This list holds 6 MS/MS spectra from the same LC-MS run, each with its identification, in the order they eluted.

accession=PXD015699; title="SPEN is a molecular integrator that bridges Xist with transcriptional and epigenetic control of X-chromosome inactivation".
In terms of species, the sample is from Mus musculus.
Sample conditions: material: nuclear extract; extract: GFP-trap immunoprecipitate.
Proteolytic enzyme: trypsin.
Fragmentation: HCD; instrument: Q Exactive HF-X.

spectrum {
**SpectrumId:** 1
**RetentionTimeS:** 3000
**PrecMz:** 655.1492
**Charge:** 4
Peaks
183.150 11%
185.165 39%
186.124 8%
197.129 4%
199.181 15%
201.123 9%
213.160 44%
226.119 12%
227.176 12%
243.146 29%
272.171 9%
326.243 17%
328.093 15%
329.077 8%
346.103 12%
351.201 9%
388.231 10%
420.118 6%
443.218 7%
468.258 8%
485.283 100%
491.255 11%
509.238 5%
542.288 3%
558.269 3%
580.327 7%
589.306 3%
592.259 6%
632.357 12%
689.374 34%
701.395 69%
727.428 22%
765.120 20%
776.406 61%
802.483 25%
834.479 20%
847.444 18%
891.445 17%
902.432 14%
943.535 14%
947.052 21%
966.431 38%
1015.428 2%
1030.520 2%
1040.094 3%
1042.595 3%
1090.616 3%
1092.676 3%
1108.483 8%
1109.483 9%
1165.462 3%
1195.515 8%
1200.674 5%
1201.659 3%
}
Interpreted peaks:
- y5, 491.255
- y7, 701.395
- y7++, 351.201
- y9, 943.535
- y10, 1042.595
- y12, 1200.674
- y17++, 834.479
- y19++, 947.052
- y24+++, 802.483
- b2, 213.160
- b3, 326.243
- a2, 185.165
First choice: VLLLTGKPKPTGVLGTVNKPLSATGR (prob. 0.90)
PTMs: none

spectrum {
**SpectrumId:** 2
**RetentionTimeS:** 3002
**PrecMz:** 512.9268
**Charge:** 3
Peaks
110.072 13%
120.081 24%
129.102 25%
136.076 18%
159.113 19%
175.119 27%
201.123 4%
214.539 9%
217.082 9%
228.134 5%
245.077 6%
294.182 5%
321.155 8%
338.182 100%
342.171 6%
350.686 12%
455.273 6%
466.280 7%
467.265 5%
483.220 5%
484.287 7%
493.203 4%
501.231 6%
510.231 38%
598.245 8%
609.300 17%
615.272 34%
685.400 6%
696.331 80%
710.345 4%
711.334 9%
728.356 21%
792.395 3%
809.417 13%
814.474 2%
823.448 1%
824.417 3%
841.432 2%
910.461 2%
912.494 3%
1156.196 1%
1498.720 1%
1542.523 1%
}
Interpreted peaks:
- y1, 175.119
- y2, 338.182
- y4, 510.231
- y5, 609.300
- y6, 696.331
- y7, 809.417
- b2, 245.077
- b4, 501.231
- b5, 615.272
- b6, 728.356
- y2-NH3, 321.155
- y4-NH3, 493.203
- y7-NH3, 792.395
- b4-H2O, 483.220
- b5-NH3, 598.245
- b6-H2O, 710.345
- b6-NH3, 711.334
- b7-NH3, 824.417
- b8-H2O, 910.461
- a2, 217.082
- int. LS, 201.123
- int. NL, 228.134
- int. KQNL, 484.287
- immonium Y, 136.076
First choice: DEKQNLLSVGDYR (prob. 0.99)
PTMs: none

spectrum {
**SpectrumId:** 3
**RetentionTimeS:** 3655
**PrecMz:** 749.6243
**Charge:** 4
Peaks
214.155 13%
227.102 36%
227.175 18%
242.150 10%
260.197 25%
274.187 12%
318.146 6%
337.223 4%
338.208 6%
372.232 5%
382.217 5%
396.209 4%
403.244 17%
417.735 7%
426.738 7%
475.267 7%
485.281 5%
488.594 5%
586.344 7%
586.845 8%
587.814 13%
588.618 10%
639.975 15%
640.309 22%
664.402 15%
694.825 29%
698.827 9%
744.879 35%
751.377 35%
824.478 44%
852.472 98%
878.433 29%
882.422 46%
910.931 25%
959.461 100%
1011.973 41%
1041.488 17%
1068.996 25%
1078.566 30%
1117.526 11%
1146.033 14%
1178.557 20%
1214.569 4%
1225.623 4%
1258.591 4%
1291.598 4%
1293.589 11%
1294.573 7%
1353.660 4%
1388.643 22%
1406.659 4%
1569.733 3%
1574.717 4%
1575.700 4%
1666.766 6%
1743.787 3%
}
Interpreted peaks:
- y6++, 396.209
- y7, 878.433
- y8, 1041.488
- y9, 1178.557
- y10, 1293.589
- y11, 1406.659
- y12, 1569.733
- y13, 1666.766
- y14++, 882.422
- y14+++, 588.618
- y15++, 910.931
- y16++, 959.461
- y16+++, 639.975
- b3, 403.244
- b8, 852.472
- b8++, 426.738
- b9++, 475.267
- b10, 1078.566
- b24++, 1353.660
- y11-H2O, 1388.643
- y11-H2O++, 694.825
- b7-H2O++, 382.217
- b8-H2O++, 417.735
- a8, 824.478
- int. LQ-CO, 214.155
- int. PE, 227.102
- int. LQ, 242.150
- y16+++ isotope, 640.309
First choice: FVRPPPSAPEPGPPYLDHYSPYLQDR (prob. 0.99)
PTMs: none

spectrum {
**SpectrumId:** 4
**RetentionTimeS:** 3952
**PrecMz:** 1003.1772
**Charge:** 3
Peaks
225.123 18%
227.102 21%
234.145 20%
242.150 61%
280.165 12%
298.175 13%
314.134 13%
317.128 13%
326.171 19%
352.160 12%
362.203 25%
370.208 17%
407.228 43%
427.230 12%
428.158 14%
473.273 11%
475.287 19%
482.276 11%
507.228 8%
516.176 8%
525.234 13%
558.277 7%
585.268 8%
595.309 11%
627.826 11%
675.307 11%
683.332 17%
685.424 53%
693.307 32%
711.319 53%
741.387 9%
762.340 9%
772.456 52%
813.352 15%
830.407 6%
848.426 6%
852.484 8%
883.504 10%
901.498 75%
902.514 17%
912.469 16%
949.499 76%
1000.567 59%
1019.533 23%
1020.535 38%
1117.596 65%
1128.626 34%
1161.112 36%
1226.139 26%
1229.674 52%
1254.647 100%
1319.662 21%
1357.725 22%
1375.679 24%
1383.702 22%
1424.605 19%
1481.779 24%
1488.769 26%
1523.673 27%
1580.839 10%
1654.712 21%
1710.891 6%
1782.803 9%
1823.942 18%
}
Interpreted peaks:
- y3, 407.228
- y5, 595.309
- y9, 949.499
- y10, 1020.535
- y12, 1254.647
- y12++, 627.826
- y14, 1481.779
- y14++, 741.387
- y15, 1580.839
- y17, 1823.942
- y17++, 912.469
- y19++, 1019.533
- y21++, 1117.596
- y22++, 1161.112
- y25++, 1319.662
- y26++, 1383.702
- b2, 242.150
- b3, 370.208
- b4, 427.230
- b2-NH3, 225.123
- int. PVT-H2O, 280.165
- int. PVT, 298.175
- int. ESP, 314.134
- int. QGM, 317.128
First choice: LQQGMESPVTINEVVQPHAPGSISTPYK (prob. 0.99)
PTMs: none

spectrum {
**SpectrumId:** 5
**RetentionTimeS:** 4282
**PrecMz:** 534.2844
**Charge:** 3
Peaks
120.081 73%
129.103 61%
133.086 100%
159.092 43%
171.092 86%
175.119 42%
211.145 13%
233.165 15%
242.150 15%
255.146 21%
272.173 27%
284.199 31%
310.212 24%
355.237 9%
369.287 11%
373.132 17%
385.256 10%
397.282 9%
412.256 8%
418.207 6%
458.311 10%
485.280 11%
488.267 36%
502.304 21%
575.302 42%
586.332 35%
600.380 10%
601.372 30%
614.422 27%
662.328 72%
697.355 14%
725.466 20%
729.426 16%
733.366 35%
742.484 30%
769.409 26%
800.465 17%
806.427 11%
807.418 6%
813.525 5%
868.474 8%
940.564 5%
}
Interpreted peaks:
- y1, 175.119
- y2, 272.173
- y3, 385.256
- y4, 488.267
- y5, 575.302
- y6, 662.328
- y7, 733.366
- b3, 284.199
- b4, 397.282
- b7, 769.409
- b8, 868.474
- y2-NH3, 255.146
- a4, 369.287
- int. LIQ, 355.237
- int. GLIQ, 412.256
First choice: LGLIQEDVASSCIPR (prob. 0.99)
PTMs: none

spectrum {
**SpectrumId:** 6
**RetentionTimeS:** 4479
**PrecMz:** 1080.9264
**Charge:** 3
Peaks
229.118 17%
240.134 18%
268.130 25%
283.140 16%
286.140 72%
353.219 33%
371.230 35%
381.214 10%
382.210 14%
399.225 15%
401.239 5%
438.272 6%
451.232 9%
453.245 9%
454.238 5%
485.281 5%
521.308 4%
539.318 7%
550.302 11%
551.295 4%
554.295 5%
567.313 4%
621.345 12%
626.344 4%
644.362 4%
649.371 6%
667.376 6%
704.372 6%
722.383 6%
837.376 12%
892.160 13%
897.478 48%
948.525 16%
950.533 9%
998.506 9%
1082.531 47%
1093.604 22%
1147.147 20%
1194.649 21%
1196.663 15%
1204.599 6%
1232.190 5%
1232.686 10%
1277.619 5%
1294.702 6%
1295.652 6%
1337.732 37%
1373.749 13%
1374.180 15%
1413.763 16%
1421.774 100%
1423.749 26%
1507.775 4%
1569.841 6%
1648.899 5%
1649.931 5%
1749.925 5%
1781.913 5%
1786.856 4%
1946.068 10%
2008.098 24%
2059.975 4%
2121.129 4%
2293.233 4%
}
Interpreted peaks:
- y9, 897.478
- y11, 1093.604
- y12, 1194.649
- y19, 2008.098
- y22, 2293.233
- y22++, 1147.147
- y23++, 1196.663
- y24++, 1232.190
- y26++, 1337.732
- y28++, 1421.774
- b2, 229.118
- b3, 286.140
- b4, 399.225
- b6, 567.313
- b10, 948.525
- y14-NH3, 1423.749
- b3-H2O, 268.130
- b4-H2O, 381.214
- a4, 371.230
- a6, 539.318
- int. APN, 283.140
- int. PNAV, 382.210
- int. PAPNA, 451.232
- int. PNAVA, 453.245
- int. PAPNAV, 550.302
- int. PNAVAT, 554.295
- y24++ isotope, 1232.686
First choice: EVGIPAPNAVATLPDNIKFVTPVPGPQGKEGK (prob. 0.90)
PTMs: none